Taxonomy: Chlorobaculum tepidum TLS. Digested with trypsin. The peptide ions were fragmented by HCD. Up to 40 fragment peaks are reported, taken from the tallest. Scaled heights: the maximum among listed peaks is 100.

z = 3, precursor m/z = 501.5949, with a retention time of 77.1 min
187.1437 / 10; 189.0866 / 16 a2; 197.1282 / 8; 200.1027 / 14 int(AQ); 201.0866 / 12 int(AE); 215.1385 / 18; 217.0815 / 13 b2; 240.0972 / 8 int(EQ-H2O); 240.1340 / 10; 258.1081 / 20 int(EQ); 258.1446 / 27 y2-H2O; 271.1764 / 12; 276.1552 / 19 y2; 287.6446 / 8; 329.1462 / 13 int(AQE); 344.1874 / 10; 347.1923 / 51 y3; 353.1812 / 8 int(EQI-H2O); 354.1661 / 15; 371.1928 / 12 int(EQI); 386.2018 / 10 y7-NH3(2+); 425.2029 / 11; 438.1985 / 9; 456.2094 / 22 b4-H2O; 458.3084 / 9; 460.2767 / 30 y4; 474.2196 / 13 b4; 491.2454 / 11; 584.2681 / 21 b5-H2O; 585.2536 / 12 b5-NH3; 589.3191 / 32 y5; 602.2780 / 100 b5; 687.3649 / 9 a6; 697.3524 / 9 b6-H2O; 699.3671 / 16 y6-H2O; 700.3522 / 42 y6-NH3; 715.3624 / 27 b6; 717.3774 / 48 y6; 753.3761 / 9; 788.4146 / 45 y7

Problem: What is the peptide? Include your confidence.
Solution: DTKEQIAQEIAEK 0.99